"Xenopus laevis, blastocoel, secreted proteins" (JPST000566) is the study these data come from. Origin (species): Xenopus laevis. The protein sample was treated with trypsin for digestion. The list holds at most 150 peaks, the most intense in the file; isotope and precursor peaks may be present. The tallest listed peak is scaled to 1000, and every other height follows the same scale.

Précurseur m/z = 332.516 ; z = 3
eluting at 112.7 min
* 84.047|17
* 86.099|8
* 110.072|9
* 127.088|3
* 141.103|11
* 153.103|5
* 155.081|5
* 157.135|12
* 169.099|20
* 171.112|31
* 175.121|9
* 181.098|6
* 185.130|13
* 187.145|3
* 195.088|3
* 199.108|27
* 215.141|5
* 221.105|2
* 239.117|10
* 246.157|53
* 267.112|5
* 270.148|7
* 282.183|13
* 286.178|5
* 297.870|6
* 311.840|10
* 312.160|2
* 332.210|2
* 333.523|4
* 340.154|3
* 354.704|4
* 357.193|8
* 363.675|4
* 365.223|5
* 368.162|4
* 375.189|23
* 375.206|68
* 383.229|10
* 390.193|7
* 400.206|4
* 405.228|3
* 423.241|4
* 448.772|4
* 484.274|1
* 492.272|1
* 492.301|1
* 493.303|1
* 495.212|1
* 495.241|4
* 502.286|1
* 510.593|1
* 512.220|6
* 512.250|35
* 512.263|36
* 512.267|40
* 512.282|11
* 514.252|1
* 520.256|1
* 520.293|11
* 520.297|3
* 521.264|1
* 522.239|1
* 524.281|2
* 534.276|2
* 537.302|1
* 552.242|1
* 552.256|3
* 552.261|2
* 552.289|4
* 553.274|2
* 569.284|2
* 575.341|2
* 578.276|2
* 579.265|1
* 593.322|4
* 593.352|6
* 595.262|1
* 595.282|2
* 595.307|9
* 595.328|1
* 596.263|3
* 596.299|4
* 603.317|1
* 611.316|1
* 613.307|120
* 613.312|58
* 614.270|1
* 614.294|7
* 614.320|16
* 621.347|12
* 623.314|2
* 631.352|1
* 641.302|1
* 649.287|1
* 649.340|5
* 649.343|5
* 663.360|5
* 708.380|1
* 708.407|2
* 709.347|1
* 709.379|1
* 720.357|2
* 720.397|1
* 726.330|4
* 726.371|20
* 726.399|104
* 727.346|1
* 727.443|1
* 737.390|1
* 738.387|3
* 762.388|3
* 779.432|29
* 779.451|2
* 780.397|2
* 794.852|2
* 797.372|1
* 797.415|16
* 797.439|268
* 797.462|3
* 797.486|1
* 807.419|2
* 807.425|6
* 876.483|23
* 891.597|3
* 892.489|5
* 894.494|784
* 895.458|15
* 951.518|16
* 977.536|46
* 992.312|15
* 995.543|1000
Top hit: TPALTHEAR
Assignment confidence: 0.99
Other possibilities: none found
Modified residues: none
Elemental formula: C42H70N14O14
Theoretical neutral mass: 994.5196 Da
Share of listed intensity explained: 77%
Bond coverage: 8 of 8
Protein: Granulin L homeolog isoform X1 (grn.L, A0A1L8ES81)
Protein's organism: Xenopus laevis
Order not fixed by the main ion series: none
Assigned peaks: 84.05 [imm. E-H2O], 86.10 [imm. L/I], 110.07 [imm. H], 141.10 [internal PA-CO], 157.14 [internal AL-CO], 169.10 [internal PA], 171.11 [a2], 175.12 [y1], 181.10 [b2-H2O], 185.13 [internal AL], 187.15 [internal LT-CO], 199.11 [b2], 215.14 [internal LT], 221.11 [internal TH-H2O], 239.12 [internal TH], 246.16 [y2], 267.11 [internal HE], 270.15 [b3], 282.18 [internal PAL], 286.18 [internal ALT], 354.70 [y6-H2O²⁺], 357.19 [y3-H2O], 365.22 [b4-H2O], 368.16 [internal THE], 375.21 [y3], 383.23 [b4], 423.24 [internal ALTH], 484.27 [b5], 495.24 [y4-NH3], 512.26 [y4], 520.29 [internal PALTH], 593.35 [a6], 595.31 [y5-H2O], 596.30 [y5-NH3], 603.32 [b6-H2O], 613.31 [y5], 621.35 [b6], 649.34 [internal PALTHE], 708.38 [y6-H2O], 709.35 [y6-NH3], 709.38 [y6-H2O isotope], 726.40 [y6], 779.43 [y7-H2O], 780.40 [y7-NH3], 797.42 [y7], 876.48 [y8-H2O], 894.49 [y8], 995.54 [precursor]